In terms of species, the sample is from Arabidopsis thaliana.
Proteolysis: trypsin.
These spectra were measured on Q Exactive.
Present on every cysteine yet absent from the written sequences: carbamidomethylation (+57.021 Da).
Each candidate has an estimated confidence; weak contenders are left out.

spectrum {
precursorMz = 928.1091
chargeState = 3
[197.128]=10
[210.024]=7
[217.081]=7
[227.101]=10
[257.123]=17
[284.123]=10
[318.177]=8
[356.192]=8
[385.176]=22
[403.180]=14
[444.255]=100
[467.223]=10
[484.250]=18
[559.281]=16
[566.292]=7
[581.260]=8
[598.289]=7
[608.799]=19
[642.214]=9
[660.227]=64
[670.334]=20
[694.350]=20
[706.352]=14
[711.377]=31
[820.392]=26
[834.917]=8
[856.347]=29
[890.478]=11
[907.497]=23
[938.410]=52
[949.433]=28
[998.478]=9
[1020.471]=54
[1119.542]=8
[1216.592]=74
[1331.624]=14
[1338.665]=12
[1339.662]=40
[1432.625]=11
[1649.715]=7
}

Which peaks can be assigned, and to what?
444.26 [y4], 559.28 [y5], 706.35 [y6], 820.39 [y7], 949.43 [y8], 1020.47 [y9], 1119.54 [y10], 1216.59 [y11], 608.80 [y11(2+)], 1331.62 [y12], 1649.72 [y15], 938.41 [y17(2+)], 257.12 [b3], 484.25 [b5], 598.29 [b6], 711.38 [b7], 907.50 [b9], 467.22 [b5-17], 581.26 [b6-17], 694.35 [b7-17], 890.48 [b9-17], 197.13 [int PV], 217.08 [int TD], 227.10 [int PE], 284.12 [int PEG], 356.19 [int QQV], 660.23 [int PEGCTD]

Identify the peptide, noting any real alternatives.
GAQQVNLPVPEGCTDPVAENFDPTAR (0.99)

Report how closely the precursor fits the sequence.
Since the calculated m/z is 928.1082, the error works out to +1.0 ppm.

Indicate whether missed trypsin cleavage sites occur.
There are none.

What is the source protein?
Ribulose bisphosphate carboxylase/oxygenase activase, chloroplastic (RCA, P10896), residues 439 to 464.

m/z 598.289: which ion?
Identity of m/z 598.289: b6 - the first 6 residues (GAQQVN), charge 1+.